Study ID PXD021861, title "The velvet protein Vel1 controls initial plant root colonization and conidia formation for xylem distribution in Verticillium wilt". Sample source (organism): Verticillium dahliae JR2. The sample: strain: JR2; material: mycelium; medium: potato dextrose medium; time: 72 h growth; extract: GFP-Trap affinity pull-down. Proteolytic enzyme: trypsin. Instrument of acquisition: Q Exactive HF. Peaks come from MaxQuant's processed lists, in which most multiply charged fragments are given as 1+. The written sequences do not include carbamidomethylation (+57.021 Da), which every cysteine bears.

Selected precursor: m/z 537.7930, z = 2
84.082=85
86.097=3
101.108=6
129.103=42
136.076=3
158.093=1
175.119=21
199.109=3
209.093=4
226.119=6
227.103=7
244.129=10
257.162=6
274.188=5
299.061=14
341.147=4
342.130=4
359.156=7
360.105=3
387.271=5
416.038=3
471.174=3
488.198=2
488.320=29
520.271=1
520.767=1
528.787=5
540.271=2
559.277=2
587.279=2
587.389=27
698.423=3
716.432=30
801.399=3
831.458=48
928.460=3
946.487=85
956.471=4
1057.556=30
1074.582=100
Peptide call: KDDEVTIVR
Estimated confidence: very strong, 99%
Other contenders: none found
Modifications: none
Formula: C45H79N13O17
Theoretical neutral mass: 1073.5717 Da
Protein match: KOW domain-containing protein (BJF96_g7951, A0A2J8DRD2)
Location: 52-60
Order taken from the database: none
Peak identities:
prec+	1074.58
imm. K-NH3	84.08
y(8)+	946.49
y(7)+	831.46
y(6)+	716.43
y(4)+	488.32
y(5)+	587.39
y(1)+	175.12
b(2)+	244.13
b(3)+	359.16
b(2)-NH3+	227.10
a(1)+	101.11
b(2)-H2O+	226.12
y(2)-NH3+	257.16
prec-H2O++	528.79
y(3)+	387.27
y(2)+	274.19
b(3)-NH3+	342.13
b(3)-H2O+	341.15
imm. L/I	86.10
int. DDE	360.11
b(4)-NH3+	471.17
b(7)+	801.40
y(6)-H2O+	698.42
b(4)+	488.20
y(1)-NH3+	158.09